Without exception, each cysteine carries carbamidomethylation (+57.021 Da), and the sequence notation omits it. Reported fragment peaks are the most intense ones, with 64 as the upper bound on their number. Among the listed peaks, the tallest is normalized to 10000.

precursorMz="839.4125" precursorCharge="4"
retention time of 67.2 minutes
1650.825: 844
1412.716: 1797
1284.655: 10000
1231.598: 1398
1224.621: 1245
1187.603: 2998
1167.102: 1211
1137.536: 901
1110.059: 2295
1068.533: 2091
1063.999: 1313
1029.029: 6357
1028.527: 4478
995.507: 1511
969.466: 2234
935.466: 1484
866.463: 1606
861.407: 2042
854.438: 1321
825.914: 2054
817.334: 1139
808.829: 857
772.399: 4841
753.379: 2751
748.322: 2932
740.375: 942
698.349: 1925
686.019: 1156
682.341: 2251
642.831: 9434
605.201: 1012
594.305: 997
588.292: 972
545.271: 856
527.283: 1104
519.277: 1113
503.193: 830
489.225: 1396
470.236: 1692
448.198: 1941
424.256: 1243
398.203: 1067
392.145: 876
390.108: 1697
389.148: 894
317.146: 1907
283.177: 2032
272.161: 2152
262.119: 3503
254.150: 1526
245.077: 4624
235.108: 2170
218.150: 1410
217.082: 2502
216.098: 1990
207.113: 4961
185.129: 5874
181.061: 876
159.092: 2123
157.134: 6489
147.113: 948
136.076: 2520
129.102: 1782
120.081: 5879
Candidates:
1) IASFSQNCDIYPGKDFVQPPTKICVGCPR 0.90
PTMs: only the fixed ones | Elemental formula: C147H228N40O44S3 | Theoretical neutral mass: 3353.5995 Da | Cleavages seen: 11 of 28 | From protein: Kininogen-1 (KNG1, P01042) | Taxon: Homo sapiens
Interpreted peaks: 1284.655: y11, 642.831: y11^2+, 157.134: a2, 1029.029: y18^2+ M+1, 120.081: imm. F, 185.129: b2, 207.113: internal SF-28, 1028.527: y18^2+, 1187.603: y10, 748.322: y6, 136.076: imm. Y, 1110.059: y19^2+, 235.108: internal SF, 272.161: b3, 861.407: y7, 283.177: internal PGK, 216.098: internal SQ, 698.349: y12-17^2+, 1412.716: y12, 390.108: internal NCD, 254.150: b3-18, 489.225: y4, 424.256: internal PPTK, 686.019: y18^3+, 398.203: internal PGKD, 594.305: y10^2+, 588.292: y5, 740.375: y19^3+, 389.148: internal CDI, 545.271: internal PGKDF, 503.193: internal NCDI

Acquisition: Sample source (organism): Homo sapiens. Recorded for this sample: clinical group: histologically normal; time: adult; material: gallbladder; extract: basic reversed-phase peptide fractionation; method: basic reversed-phase fractionation, LTQ Orbitrap Elite; fraction: 19. Digestion was done with trypsin. The spectra were recorded with HCD fragmentation.